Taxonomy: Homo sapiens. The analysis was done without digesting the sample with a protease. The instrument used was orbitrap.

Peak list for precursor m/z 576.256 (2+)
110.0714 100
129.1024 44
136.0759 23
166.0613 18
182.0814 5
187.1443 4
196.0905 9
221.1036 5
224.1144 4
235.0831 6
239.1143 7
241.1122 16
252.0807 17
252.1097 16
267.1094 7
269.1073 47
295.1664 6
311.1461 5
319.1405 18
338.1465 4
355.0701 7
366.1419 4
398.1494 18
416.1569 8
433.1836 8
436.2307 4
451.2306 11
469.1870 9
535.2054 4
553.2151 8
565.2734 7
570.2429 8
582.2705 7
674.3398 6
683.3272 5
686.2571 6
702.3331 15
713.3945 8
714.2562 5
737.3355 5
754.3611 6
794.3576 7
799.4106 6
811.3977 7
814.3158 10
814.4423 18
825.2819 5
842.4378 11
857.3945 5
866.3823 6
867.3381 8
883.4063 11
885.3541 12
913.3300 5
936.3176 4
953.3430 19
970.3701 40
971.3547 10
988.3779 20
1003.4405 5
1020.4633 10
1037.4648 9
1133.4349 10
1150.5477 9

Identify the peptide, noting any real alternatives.
MHEALHNHY [99%]

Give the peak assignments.
imm(H) at 110.0714, b2 at 269.1073, imm(Y) at 136.0759, b3 at 398.1494, y2 at 319.1405, a2 at 241.1122, int HN at 252.1097, int HEAL at 451.2306, y7 at 883.4063, y8 at 1020.4633, b4 at 469.1870, y3-NH3 at 416.1569, y4-NH3 at 553.2151, y3 at 433.1836, y4 at 570.2429, int HE at 267.1094, int HE-CO at 239.1143, b5 at 582.2705, y6 at 754.3611, y7-NH3 at 866.3823, y1 at 182.0814, y8-NH3 at 1003.4405, y5 at 683.3272, y6-NH3 at 737.3355, int HN-CO at 224.1144, int HEA at 338.1465, int ALHN at 436.2307

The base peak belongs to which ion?
Ion imm(H) is the peak at m/z 110.0714: the immonium ion of histidine.

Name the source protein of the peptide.
Immunoglobulin gamma-1 heavy chain (P0DOX5), residues 430 to 438 (not unique: other genes encoding it, 3).